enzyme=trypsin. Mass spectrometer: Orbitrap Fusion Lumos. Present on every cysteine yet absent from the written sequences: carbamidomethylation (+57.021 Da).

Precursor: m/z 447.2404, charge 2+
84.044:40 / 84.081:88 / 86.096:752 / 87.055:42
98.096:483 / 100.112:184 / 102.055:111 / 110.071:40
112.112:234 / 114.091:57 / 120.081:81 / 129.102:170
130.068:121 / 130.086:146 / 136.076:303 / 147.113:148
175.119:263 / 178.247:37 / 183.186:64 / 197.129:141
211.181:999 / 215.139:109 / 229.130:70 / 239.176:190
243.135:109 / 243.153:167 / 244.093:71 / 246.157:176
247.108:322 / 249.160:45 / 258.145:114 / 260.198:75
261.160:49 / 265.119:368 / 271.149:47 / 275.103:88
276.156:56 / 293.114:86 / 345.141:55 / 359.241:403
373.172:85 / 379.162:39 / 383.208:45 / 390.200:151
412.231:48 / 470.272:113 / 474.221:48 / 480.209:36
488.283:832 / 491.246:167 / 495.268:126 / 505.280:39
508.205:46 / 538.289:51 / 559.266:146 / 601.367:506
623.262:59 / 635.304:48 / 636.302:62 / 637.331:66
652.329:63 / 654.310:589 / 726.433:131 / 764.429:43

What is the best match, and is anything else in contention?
{"EYIELAR": "very high"}

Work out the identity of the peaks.
175.119 -> y1; 246.157 -> y2; 359.241 -> y3; 488.283 -> y4; 601.367 -> y5; 764.429 -> y6; 293.114 -> b2; 229.130 -> y2-NH3; 470.272 -> y4-H2O; 275.103 -> b2-H2O; 102.055 -> a1; 265.119 -> a2; 84.044 -> imm E-H2O; 86.096 -> imm L/I; 136.076 -> imm Y

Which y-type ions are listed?
y1, y2, y3, y4, y5 and y6.